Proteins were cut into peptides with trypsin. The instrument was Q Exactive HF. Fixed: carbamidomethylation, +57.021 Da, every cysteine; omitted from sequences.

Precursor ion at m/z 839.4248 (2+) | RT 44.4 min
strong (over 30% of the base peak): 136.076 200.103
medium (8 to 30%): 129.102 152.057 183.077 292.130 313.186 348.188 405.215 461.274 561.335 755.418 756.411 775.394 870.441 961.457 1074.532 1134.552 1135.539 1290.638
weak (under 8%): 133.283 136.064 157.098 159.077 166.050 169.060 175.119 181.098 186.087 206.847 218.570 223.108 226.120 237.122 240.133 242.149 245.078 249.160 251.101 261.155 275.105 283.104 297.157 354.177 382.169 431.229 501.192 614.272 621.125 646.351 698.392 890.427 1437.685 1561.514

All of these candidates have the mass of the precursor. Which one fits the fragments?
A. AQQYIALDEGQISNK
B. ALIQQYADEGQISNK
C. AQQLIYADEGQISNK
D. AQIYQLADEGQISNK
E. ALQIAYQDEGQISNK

D, that is, AQIYQLADEGQISNK. A count of matched b and y ions gives 8 for A, 7 for B, 8 for C, 10 for D and 7 for E.

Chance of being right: 0.99
Fragment ions:
129.102,y1-H2O
136.076,imm. Y
183.077,b2-NH3
186.087,int(GQ)
200.103,b2
242.149,int(QI)
245.078,int(DE)
261.155,y2
292.130,int(YQ)
313.186,b3
348.188,y3
405.215,int(QIY)
461.274,y4
646.351,y6
775.394,y7
890.427,y8
961.457,y9
1074.532,y10